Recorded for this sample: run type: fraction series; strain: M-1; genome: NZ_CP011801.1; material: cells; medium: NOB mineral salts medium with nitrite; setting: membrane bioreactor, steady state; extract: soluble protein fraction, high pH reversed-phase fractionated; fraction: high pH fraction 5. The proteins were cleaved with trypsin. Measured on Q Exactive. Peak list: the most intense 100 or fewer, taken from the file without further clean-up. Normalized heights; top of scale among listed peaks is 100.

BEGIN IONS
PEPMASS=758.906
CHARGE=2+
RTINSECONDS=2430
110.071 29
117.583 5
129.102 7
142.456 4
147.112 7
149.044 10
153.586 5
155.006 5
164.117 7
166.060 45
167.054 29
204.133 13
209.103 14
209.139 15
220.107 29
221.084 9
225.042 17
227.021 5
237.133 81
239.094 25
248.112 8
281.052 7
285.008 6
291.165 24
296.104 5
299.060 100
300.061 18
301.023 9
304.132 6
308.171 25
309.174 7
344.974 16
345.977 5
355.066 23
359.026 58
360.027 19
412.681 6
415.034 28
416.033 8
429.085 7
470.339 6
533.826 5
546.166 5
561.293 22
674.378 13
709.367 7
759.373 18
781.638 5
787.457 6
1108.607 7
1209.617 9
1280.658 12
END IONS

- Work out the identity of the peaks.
  147.112 = y1; 204.133 = y2; 291.165 = y3; 561.293 = y6; 674.378 = y7; 787.457 = y8; 1108.607 = y11; 1280.658 = y13; 709.367 = y14++; 237.133 = b2; 308.171 = b3; 129.102 = y1-H2O; 1209.617 = b12-NH3; 209.139 = a2; 110.071 = imm. H; 309.174 = b3 isotope

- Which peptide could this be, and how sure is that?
  VHATGYTIIGNVSGK
Match confidence: 99%

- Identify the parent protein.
  Nitrogen regulatory protein P-II (glnB, A0A0K2GJU3), residues 31 to 45.